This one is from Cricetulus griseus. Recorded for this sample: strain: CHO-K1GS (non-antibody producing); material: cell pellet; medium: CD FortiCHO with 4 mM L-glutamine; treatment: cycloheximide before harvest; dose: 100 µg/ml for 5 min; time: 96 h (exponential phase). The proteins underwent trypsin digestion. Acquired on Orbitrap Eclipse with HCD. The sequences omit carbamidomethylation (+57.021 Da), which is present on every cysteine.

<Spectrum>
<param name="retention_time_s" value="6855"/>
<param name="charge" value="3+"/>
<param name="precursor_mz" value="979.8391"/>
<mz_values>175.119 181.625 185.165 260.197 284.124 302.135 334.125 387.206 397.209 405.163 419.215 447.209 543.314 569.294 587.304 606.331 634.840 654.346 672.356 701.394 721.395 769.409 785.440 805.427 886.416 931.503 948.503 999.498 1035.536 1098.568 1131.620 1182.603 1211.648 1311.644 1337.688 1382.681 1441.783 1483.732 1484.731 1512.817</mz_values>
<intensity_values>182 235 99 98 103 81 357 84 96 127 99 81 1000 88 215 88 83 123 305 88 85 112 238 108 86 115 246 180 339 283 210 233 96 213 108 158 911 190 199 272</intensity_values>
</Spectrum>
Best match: LVSGTEPDSLVLGSVTAEFSYIEPGELK
Certainty: near certain, 99%
Also possible: none in contention
Mods: none | Elemental formula: C132H209N29O46 | Precursor error: +1.6 ppm | Intensity explained: 60% | Order taken from the database: L1-E6, P7-S9, G13-V15, P24-E26, L27-K28
Explained peaks:
mz,ion
260.20,y2
543.31,y5
672.36,y6
785.44,y7
948.50,y8
1035.54,y9
1182.60,y10
1311.64,y11
1382.68,y12
1483.73,y13
587.30,b6
886.42,b9
999.50,b10
1098.57,b11
1211.65,b12
654.35,y6-H2O
569.29,b6-H2O
1337.69,b14-H2O
185.17,a2
284.12,internal EPG
302.14,internal TAE
397.21,internal IEPG
1484.73,y13 M+1
Probably co-isolated: MMAIAPNVTVMVGELVGAR, 2+, precursor 980.02. Ions: y1 175.12, b3 334.13, b4 447.21, y7 701.39, y9 931.50, y11 1131.62, y14 1441.78, y15 1512.82